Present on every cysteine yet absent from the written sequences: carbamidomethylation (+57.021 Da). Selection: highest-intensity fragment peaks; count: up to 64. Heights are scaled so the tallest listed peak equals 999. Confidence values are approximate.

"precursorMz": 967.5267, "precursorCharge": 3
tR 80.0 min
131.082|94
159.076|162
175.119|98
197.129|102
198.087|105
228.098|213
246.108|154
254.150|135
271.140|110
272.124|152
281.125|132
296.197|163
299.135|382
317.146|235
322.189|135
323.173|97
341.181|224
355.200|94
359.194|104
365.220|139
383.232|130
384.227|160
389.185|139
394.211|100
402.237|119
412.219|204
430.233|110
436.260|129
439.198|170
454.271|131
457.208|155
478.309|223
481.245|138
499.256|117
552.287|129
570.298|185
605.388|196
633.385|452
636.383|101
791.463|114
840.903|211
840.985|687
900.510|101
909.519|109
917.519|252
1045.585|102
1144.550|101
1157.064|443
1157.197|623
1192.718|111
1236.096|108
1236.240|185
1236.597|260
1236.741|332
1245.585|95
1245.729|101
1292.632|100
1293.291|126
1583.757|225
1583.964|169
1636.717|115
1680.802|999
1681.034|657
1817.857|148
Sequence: ASGTLSAPVVSIHPPQLTVQPGQLAEFR, 60%
Labelled peaks: 299.135 = b4-H2O, 317.146 = b4, 412.219 = b5-H2O, 159.076 = b2, 322.189 = y2, 402.237 = a5, 499.256 = b6-H2O, 430.233 = b5, 198.087 = b3-H2O, 175.119 = y1, 131.082 = a2

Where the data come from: The sample was sourced from Homo sapiens. The sample: clinical group: histologically normal; time: adult; material: adrenal gland; extract: SDS-PAGE gel protein fractionation; method: gel fractionation, LTQ Orbitrap Elite; fraction: 02. Ion dissociation was performed by HCD.